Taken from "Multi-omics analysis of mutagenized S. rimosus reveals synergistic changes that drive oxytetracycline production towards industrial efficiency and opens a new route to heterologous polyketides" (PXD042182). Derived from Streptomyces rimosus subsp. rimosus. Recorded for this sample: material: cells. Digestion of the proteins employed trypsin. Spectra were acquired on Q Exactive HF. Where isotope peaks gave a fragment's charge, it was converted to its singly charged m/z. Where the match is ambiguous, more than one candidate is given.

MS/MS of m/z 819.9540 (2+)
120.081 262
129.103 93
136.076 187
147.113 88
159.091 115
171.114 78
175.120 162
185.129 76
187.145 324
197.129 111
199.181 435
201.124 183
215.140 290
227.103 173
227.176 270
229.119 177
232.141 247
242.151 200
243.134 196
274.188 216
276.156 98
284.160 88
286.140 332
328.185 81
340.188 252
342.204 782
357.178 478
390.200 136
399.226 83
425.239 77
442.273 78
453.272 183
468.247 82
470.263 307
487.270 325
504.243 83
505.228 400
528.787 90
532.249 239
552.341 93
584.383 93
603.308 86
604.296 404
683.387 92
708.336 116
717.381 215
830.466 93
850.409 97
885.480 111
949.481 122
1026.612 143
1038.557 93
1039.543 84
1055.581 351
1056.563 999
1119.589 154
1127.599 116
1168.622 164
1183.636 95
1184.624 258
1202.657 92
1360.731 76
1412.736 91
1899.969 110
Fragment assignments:
* 147.113 = y_1 +K
* 276.156 = y_2 +E
* 390.200 = y_3 +N
* 505.228 = y_4 +N(+0.98)
* 604.296 = y_5 +V
* 717.381 = y_6 +I
* 830.466 = y_7 +I
* 1056.563 = y_9 +PE
* 528.787 = y_9²⁺
* 1127.599 = y_10 +A
* 1184.624 = y_11 +G
* 1412.736 = y_13 +DL
* 227.176 = b_2 +LL
* 342.204 = b_3 +D
* 129.103 = y_1-H2O
* 1038.557 = y_9-H2O
* 1039.543 = y_9-NH3
* 199.181 = a_2
* 242.151 = int. LGA
* 286.140 = int. DLG
* 340.188 = int. PEI
* 357.178 = int. DLGA
* 399.226 = int. LDLG
* 453.272 = int. PEII
* 552.341 = int. PEIIV
Assignment: LLDLGAPEIIVN(+0.98)NEK
Est. probability: 98%
Modified residues: deamidation on N12 | Formula: C73H123N17O25 | Theoretical neutral mass: 1637.8876 Da | Precursor mass error: +3.6 ppm | Explained intensity: 51% | Bonds covered: 12 of 14 | Protein: DNA-directed RNA polymerase subunit beta' (rpoC, A0ABY3Z3N9) | Protein positions: 357-371 | Organism: Streptomyces rimosus | Order taken from the database: P7-E8